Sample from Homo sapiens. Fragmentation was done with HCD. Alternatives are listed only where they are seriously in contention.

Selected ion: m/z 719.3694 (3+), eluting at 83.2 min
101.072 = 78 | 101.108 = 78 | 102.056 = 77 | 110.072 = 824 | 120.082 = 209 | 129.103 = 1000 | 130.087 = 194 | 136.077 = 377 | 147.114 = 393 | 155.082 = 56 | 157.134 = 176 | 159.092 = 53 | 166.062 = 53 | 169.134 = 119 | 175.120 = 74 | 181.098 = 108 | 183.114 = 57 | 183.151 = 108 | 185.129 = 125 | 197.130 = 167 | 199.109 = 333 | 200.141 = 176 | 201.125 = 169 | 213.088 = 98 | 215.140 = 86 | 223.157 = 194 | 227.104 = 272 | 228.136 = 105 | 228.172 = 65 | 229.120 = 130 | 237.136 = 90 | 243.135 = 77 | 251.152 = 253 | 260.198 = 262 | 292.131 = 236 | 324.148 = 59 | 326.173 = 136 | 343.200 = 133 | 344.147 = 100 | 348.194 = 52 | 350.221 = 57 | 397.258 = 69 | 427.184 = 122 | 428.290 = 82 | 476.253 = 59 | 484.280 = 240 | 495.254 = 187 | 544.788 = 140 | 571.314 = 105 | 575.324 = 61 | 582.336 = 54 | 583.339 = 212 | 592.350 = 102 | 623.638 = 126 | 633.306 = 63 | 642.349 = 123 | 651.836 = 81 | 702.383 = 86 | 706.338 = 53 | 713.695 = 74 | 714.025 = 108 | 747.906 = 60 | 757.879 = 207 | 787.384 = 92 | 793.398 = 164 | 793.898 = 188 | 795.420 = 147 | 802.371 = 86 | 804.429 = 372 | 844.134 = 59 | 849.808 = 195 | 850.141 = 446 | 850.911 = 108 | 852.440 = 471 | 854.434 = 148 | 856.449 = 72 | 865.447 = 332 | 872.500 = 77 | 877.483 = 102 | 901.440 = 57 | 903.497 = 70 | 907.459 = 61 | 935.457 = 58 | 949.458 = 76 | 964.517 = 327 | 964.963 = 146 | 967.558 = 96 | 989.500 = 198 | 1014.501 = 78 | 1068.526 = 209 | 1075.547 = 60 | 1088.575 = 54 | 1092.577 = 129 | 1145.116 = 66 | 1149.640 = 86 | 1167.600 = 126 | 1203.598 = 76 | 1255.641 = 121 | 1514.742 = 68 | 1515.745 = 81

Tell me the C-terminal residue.
Residue: lysine (K).

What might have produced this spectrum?
KVDIN(deam)APDVDVHGPDWHLK
ID confidence: confident

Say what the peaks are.
a1: 101.108
Imm-H: 110.072
y1-H2O: 129.103
y1-NH3: 130.087
y1: 147.114
Imm-W: 159.092
b2: 228.172
y2: 260.198
b3-NH3: 326.173
b3: 343.200
int DIN(deam): 344.147
y3: 397.258
int PDVD: 427.184
y8^2: 495.254
y9^2: 544.788
b5: 571.314
y4: 583.339
b6: 642.349
y11^2: 651.836
parent-NH3^3: 713.695
parent-NH3^3 isotope: 714.025
y13^2: 757.879
b15^2: 787.384
y14^2: 793.398
y14^2 isotope: 793.898
y6: 795.420
y15^2: 850.911
y7: 852.440
b8: 854.434
y16^2: 907.459
y17^2: 964.963
y8: 989.500
y18^2: 1014.501
b10: 1068.526
y9: 1088.575
b11: 1167.600
y10: 1203.598
y13: 1514.742
y13 isotope: 1515.745

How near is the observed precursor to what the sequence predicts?
m/z calculated: 719.3639. Resulting error: +7.7 ppm.